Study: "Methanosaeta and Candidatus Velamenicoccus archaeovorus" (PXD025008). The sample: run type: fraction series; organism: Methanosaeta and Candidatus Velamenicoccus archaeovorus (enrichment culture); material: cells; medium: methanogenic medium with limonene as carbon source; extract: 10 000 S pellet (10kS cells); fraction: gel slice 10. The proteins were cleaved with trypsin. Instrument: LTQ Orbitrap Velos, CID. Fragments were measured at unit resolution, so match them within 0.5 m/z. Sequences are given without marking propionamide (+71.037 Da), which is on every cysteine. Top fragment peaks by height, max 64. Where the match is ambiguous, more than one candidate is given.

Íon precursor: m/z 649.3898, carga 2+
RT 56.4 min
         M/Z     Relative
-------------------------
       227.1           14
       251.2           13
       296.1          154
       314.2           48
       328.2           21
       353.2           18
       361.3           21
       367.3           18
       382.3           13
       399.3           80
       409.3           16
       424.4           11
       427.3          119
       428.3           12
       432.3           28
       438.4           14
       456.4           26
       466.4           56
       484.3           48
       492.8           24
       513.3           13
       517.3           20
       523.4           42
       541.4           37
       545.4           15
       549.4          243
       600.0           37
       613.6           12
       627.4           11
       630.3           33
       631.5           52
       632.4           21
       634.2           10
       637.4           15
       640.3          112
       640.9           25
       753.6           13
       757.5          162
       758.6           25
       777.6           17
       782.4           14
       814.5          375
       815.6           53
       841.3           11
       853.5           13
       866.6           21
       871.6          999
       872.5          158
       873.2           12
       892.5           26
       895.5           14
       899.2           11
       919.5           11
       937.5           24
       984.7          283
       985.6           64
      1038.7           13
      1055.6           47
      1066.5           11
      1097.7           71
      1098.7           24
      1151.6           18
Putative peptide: VTIIGPDLKDVK
Probability correct: 99%
Modified residues: none
Calculated monoisotopic mass: 1296.7653 Da
Mass error: -0.2 ppm
Stretches of unproven order: P6-K9, D10-K12
Fragment matches:
  296.1 b3-H2O
  314.2 b3
  361.3 y3
  399.3 a4
  427.3 b4
  428.3 b4 isotope
  456.4 a5
  466.4 b5-H2O
  484.3 b5
  492.8 y9++
  549.4 y10++
  600.0 y11++
  640.3 prec-H2O++
  814.5 y7
  815.6 y7 isotope
  871.6 y8
  872.5 y8 isotope
  937.5 b9
  984.7 y9
  985.6 y9 isotope
  1097.7 y10
  1098.7 y10 isotope